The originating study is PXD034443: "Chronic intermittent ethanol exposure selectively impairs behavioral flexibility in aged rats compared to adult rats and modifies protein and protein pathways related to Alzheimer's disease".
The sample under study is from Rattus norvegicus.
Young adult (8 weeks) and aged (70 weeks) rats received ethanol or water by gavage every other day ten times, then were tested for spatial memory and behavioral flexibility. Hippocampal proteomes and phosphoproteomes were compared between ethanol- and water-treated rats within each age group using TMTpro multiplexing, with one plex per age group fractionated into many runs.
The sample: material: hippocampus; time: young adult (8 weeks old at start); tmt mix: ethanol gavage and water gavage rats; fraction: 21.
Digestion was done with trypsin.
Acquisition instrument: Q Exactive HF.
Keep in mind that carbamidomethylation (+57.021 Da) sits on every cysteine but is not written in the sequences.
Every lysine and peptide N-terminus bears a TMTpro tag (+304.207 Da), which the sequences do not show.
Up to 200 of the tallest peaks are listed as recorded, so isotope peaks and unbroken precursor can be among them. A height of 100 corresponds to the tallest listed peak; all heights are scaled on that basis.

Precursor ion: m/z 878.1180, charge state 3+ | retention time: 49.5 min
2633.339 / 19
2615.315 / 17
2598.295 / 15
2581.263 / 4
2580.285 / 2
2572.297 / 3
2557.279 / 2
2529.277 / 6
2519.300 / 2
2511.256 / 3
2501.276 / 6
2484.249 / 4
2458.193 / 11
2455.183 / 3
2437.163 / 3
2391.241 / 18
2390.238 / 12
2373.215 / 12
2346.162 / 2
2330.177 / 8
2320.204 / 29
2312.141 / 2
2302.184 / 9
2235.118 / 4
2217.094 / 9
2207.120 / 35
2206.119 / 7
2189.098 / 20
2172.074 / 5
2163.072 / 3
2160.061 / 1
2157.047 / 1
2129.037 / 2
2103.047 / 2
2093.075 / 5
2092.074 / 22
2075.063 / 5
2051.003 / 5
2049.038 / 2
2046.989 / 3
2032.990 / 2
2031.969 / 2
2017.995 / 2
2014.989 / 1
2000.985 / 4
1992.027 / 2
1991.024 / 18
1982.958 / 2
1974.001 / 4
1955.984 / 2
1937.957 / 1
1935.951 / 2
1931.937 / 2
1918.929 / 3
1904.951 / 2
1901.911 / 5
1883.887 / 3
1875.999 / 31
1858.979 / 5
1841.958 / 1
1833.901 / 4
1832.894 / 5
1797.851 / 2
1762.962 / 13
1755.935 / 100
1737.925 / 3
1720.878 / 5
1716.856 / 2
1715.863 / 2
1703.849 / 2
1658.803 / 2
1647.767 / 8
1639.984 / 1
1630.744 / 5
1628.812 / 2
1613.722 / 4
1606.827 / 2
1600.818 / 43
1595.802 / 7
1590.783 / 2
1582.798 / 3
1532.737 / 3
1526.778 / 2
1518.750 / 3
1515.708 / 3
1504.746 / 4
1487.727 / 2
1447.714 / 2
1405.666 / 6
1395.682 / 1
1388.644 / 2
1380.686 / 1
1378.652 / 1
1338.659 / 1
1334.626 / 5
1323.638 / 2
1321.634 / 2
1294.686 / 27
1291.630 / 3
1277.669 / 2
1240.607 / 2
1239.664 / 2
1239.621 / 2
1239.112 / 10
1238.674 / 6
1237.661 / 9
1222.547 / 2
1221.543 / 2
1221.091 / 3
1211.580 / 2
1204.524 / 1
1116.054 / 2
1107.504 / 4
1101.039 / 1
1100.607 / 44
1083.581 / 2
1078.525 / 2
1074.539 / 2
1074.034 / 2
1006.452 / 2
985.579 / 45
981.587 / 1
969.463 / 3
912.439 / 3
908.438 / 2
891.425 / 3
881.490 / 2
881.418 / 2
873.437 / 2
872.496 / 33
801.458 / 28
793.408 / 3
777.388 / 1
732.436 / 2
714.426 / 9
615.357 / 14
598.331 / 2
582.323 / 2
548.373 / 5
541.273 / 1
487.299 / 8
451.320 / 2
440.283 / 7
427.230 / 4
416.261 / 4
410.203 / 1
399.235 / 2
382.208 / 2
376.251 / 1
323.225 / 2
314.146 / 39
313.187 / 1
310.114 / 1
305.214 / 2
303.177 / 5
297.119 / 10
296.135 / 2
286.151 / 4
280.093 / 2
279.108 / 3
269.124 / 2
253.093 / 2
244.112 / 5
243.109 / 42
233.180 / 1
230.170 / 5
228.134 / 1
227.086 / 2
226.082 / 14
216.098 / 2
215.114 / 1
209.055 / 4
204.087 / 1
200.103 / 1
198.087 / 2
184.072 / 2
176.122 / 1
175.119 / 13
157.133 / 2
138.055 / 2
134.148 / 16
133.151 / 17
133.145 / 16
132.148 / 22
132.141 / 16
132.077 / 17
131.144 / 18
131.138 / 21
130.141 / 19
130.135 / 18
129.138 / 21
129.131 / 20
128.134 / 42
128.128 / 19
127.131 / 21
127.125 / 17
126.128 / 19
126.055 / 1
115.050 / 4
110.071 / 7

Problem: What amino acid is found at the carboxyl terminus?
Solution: Residue: arginine (R).

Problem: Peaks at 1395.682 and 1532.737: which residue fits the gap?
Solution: The gap comes to 137.055. The residue that fits is histidine (H), residue mass 137.059.

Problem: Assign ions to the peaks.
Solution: 175.119 [y1 +R], 303.177 [y2 +Q], 416.261 [y3 +L], 487.299 [y4 +A], 615.357 [y5 +Q], 714.426 [y6 +V], 801.458 [y7 +S], 872.496 [y8 +A], 985.579 [y9 +L], 1100.607 [y10 +D], 1237.661 [y11 +H], 1294.686 [y12 +G], 1901.911 [y17], 2014.989 [y18 +L], 1338.659 [b9], 1395.682 [b10 +G], 1532.737 [b11 +H], 1647.767 [b12 +D], 1918.929 [b15 +LAS], 2017.995 [b16 +V], 2217.094 [b18 +QA], 2330.177 [b19 +L], 286.151 [y2-NH3], 399.235 [y3-NH3], 598.331 [y5-NH3], 1083.581 [y10-NH3], 1277.669 [y12-NH3], 777.388 [y14-H2O^2+], 1883.887 [y17-H2O], 1321.634 [b9-NH3], 1378.652 [b10-NH3], 1515.708 [b11-NH3], 1630.744 [b12-NH3], 2129.037 [b17-NH3], 2312.141 [b19-H2O], 1504.746 [a11], 2189.098 [a18], 2302.184 [a19], 310.114 [internal GHD], 313.187 [internal QAL], 427.230 [internal QALN], 110.071 [imm(H)], 305.214 [tag ion], 126.128 [tag reporter], 127.125 [tag reporter], 127.131 [tag reporter], 128.128 [tag reporter], 128.134 [tag reporter], 129.131 [tag reporter], 129.138 [tag reporter], 130.135 [tag reporter], 130.141 [tag reporter], 131.138 [tag reporter], 131.144 [tag reporter], 132.141 [tag reporter], 132.148 [tag reporter], 133.145 [tag reporter], 133.151 [tag reporter], 134.148 [tag reporter], 176.122 [y1 isotope], 1238.674 [y11 isotope]

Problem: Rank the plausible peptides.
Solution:
* NQALNTDNYGHDLASVQALQR (prob. 0.99)

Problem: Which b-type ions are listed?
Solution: b9, b10, b11, b12, b15, b16, b18 and b19.

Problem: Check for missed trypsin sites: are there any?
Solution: No site was missed.

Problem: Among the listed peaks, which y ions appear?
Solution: y1, y2, y3, y4, y5, y6, y7, y8, y9, y10, y11, y12, y17 and y18.